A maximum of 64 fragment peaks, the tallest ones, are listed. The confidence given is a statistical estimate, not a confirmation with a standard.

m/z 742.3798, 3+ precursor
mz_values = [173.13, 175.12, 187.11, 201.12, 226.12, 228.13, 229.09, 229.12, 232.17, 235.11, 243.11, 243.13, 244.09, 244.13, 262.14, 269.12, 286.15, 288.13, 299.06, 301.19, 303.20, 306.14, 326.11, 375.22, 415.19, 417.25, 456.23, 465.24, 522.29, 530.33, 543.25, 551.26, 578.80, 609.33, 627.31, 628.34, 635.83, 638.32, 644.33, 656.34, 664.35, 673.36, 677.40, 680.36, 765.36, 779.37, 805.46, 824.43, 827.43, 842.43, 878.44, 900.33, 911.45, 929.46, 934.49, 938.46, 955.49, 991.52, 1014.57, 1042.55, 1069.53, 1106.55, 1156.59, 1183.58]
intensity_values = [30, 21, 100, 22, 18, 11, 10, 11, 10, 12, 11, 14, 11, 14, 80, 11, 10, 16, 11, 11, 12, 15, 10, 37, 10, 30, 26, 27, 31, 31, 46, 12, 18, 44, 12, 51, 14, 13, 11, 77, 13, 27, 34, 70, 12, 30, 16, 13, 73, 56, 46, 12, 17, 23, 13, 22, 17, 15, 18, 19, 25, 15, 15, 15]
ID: EREQIK(+58.01)SLNNQFASFIDK 0.75; other 0.25
Assignments: int SL-CO (173.13), int SL (201.12), int LN (228.13), int NN (229.09), int ID (229.12), int SF (235.11), int NQ (243.11), y2-H2O (244.13), y2 (262.14), b2-NH3 (269.12), b2 (286.15), int FAS-H2O (288.13), int FAS (306.14), y3 (375.22), b3 (415.19), b7-H2O^2 (456.23), b7^2 (465.24), y4 (522.29), b4 (543.25), b9^2 (578.80), y5 (609.33), b10-NH3^2 (627.31), a5 (628.34), b10^2 (635.83), b5-H2O (638.32), b5 (656.34), y6 (680.36), b6-H2O (824.43), y7 (827.43), b6 (842.43), b7-H2O (911.45), b7 (929.46), y8-NH3 (938.46), y8 (955.49), b8 (1042.55), y9 (1069.53), b9 (1156.59), y10 (1183.58)

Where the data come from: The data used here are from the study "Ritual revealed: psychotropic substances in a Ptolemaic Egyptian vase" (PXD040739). Proteomic analysis of residues from an archaeological Ptolemaic Egyptian vase, to identify the ingredients of a ritual drink, alongside ancient DNA, metabolomics and synchrotron analyses. A single pulverized vase sample was processed by two preparations: direct peptide extraction and SDS protein digestion. Recorded for this sample: material: archaeological vase residue (pulverized pottery); extract: SDS digest with trypsin (S-Trap). Protease for the digest: trypsin. Precursors were fragmented using HCD; instrument: Q Exactive Plus.